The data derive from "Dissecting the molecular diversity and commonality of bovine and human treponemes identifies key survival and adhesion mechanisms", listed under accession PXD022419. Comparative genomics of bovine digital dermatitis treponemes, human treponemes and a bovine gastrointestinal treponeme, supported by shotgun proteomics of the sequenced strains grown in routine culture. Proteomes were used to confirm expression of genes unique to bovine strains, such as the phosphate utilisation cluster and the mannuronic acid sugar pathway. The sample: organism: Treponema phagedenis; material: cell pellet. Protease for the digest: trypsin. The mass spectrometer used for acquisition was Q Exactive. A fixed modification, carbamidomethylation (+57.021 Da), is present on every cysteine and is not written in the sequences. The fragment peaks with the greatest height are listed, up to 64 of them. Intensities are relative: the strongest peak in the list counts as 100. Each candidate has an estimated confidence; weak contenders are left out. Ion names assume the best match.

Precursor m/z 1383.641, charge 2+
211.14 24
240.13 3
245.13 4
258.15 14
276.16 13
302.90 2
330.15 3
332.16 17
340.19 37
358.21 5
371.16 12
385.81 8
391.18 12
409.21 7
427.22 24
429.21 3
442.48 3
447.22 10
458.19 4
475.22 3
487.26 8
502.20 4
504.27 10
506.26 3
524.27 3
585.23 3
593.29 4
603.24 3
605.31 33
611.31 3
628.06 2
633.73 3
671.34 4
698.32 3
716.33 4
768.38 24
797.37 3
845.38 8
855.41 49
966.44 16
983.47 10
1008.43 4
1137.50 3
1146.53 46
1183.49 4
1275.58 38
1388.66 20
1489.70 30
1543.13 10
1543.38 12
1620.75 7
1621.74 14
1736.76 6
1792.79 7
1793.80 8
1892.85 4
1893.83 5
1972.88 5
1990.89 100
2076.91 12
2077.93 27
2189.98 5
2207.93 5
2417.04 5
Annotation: 276.16: y2, 391.18: y3, 504.27: y4, 605.31: y5, 768.38: y6, 855.41: y7, 983.47: y8, 1275.58: y10, 1388.66: y11, 1489.70: y12, 1792.79: y15, 1893.83: y16, 1990.89: y17, 2077.93: y18, 447.22: b4, 1146.53: b11, 1620.75: b15, 258.15: y2-H2O, 966.44: y8-NH3, 1972.88: y17-H2O, 332.16: b3-H2O, 429.21: b4-H2O, 671.34: b6-H2O, 211.14: internal PI, 245.13: internal FP, 340.19: internal PIE, 358.21: internal FPI, 371.16: internal PTGD, 427.22: internal PIES, 487.26: internal FPIE, 502.20: internal PTGDM, 524.27: internal PIESP, 603.24: internal PTGDMT
Candidates, best first:
1. TTFPIESPTGDMTLEYQSYTLDEK (99%)
Mods: none
Explained intensity: 80%
Source protein: DNA-directed RNA polymerase subunit beta (rpoB, A0A0B7GX19)
Observed mass: 2765.267 Da